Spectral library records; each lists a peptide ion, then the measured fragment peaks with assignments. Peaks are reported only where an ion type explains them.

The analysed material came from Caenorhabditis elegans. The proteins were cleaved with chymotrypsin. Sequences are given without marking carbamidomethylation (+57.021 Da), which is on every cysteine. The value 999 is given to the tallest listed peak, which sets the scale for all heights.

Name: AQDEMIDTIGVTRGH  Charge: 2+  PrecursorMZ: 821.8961
{156.08, 77} (y1)|{172.11, 22} (a2)|{183.08, 140} (b2-NH3)|{200.10, 229} (b2)
{213.10, 68} (y2)|{217.08, 34} (int DT)|{227.07, 36} (int DE-H2O)|{244.09, 79} (int QD)
{245.08, 197} (int DE)|{245.13, 25} (int MI)|{261.09, 38} (int EM)|{298.10, 90} (b3-NH3)
{312.16, 30} (int IDT-H2O)|{315.13, 235} (b3)|{330.17, 21} (int IDT)|{352.17, 19} (y3-NH3)
{355.13, 23} (int QDE-H2O)|{358.11, 15} (int DEM-H2O)|{360.16, 25} (int MID)|{369.20, 38} (y3)
{373.14, 68} (int QDE)|{376.12, 196} (int DEM)|{387.19, 19} (int DTIG)|{414.25, 30} (int GVTR)
{416.18, 54} (a4)|{426.16, 46} (b4-H2O)|{444.17, 194} (b4)|{453.22, 44} (y4-NH3)
{461.21, 27} (int MIDT)|{470.25, 159} (y4)|{489.20, 31} (int DEMI)|{504.18, 29} (int QDEM)
{557.20, 22} (b5-H2O)|{569.32, 75} (y5)|{575.21, 73} (b5)|{609.31, 77} (y6-NH3)
{626.34, 638} (y6)|{660.30, 18} (a6)|{688.30, 22} (b6)|{722.40, 17} (y7-NH3)
{739.42, 238} (y7)|{840.47, 683} (y8)|{937.49, 83} (y9-H2O)|{955.50, 999} (y9)
{1050.57, 54} (y10-H2O)|{1068.58, 632} (y10)|{1181.61, 25} (y11-H2O)|{1199.62, 400} (y11)
{1310.66, 30} (y12-H2O)|{1328.66, 180} (y12)|{1425.68, 27} (y13-H2O)|{1443.69, 368} (y13)
{1487.72, 20} (b14)
Posterior probability: 99%

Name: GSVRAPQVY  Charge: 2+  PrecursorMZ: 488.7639
{101.07, 43} (Q immonium)|{112.09, 14} (R-NH3 immonium)|{117.07, 20} (a2)|{136.08, 217} (Y immonium)
{145.06, 48} (b2)|{182.08, 390} (y1)|{236.14, 17} (b5 2+)|{275.66, 23} (b6-H2O 2+)
{281.15, 92} (y2)|{339.69, 31} (b7-H2O 2+)|{400.23, 145} (b4)|{443.27, 56} (a5)
{453.26, 38} (b5-H2O)|{471.27, 179} (b5)|{540.33, 38} (a6)|{568.32, 134} (b6)
{668.38, 439} (a7)|{678.37, 19} (b7-H2O)|{679.35, 94} (b7-NH3)|{696.38, 999} (b7)
{733.40, 21} (y6)|{767.45, 468} (a8)|{795.45, 135} (b8)|{832.47, 14} (y7)
Posterior probability: 99%

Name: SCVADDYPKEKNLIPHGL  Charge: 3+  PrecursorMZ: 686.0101
{171.11, 57} (y2-H2O)|{220.08, 255} (a2)|{248.07, 999} (b2)|{286.14, 39} (int VAD)
{292.14, 88} (int PHG)|{302.10, 182} (int ADD)|{326.18, 389} (y3)|{347.14, 171} (b3)
{355.20, 66} (int PKE)|{401.17, 63} (int VADD)|{405.23, 604} (y4-H2O)|{423.24, 913} (y4)
{465.16, 53} (int ADDY)|{483.29, 56} (int PKEK)|{536.32, 57} (y5)|{710.42, 150} (int PKEKNL)
{763.45, 45} (y7)|{891.54, 72} (y8)|{1020.58, 60} (y9)|{1148.68, 45} (y10)
{1245.73, 509} (y11)|{1408.80, 104} (y12)|{1523.83, 63} (y13)|{1620.84, 48} (y14-H2O)
{1638.85, 68} (y14)|{1709.89, 234} (y15)|{1808.96, 121} (y16)
Posterior probability: 99%

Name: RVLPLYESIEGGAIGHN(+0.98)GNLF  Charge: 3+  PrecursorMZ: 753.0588
{166.09, 152} (y1)|{173.13, 106} (int SI-CO)|{183.15, 96} (int LP-CO)|{195.09, 144} (int GH)
{201.12, 82} (int SI)|{211.14, 138} (int LP)|{215.14, 75} (int IE-CO)|{228.13, 87} (int NL)
{233.66, 61} (b4 2+)|{243.13, 75} (int IE)|{293.11, 87} (int YE)|{308.17, 73} (int IGH)
{310.12, 78} (int GHN(+0.98))|{369.26, 220} (b3)|{400.18, 101} (int N(+0.98)GNL)|{479.77, 116} (b8 2+)
{551.41, 101} (a5)|{579.40, 945} (b5)|{702.32, 145} (y6)|{714.47, 114} (a6)
{742.32, 96} (y7-NH3)|{742.46, 639} (b6)|{759.34, 337} (y7)|{843.51, 184} (a7)
{871.50, 504} (b7)|{872.43, 133} (y8)|{904.47, 80} (b17 2+)|{930.54, 153} (a8)
{940.53, 999} (b8-H2O)|{958.54, 807} (b8)|{981.49, 83} (b19-NH3 2+)|{1000.49, 128} (y10)
{1043.63, 263} (a9)|{1057.51, 364} (y11)|{1071.62, 278} (b9)|{1168.54, 126} (y12-H2O)
{1186.55, 167} (y12)|{1200.66, 204} (b10)|{1257.69, 109} (b11)|{1357.76, 174} (a13)
{1385.75, 228} (b13)|{1555.84, 99} (b15)|{1979.00, 282} (b19)
Posterior probability: 95%